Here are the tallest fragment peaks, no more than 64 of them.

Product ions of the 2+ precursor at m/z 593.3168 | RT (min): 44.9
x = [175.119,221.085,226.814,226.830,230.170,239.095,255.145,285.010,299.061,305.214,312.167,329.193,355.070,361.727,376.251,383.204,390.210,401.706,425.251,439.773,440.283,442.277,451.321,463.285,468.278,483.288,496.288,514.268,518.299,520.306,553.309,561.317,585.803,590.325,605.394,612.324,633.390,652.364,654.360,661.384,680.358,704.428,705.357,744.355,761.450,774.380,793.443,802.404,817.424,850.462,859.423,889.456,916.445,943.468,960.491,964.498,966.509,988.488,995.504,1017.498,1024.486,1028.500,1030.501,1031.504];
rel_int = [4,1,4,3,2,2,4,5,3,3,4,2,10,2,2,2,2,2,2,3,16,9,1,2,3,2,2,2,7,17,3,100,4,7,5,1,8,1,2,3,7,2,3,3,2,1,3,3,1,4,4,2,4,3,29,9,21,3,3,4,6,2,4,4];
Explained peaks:
m/z 175.119: y1
m/z 329.193: y3
m/z 442.277: y4
m/z 468.278: b1
m/z 744.355: b3
m/z 255.145: y2-NH3
m/z 312.167: y3-NH3
m/z 425.251: y4-NH3
m/z 553.309: y5-H2O
m/z 654.360: y6-CH4SO
m/z 680.358: b3-CH4SO
m/z 793.443: b4-CH4SO
m/z 850.462: b5-CH4SO
m/z 440.283: a1
m/z 561.317: precursor-CH4SO^2
m/z 305.214: whole tag
Hits:
#1 [TMTpro]-YM[Oxidation]ELGPR, high, 90%
Modified residues: a TMTpro tag on the N-terminus and oxidation on M2
Chemical formula: C46[13C]7H85N11[15N]2O15S
Theoretical neutral mass: 1184.6184 Da
Precursor error: +0.5 ppm
Explained intensity: 44%
Bond coverage: 4 of 6
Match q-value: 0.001
Stretches of unproven order: M2-E3, G5-P6

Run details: Protease for the digest: trypsin. Which instrument? Orbitrap Fusion Lumos.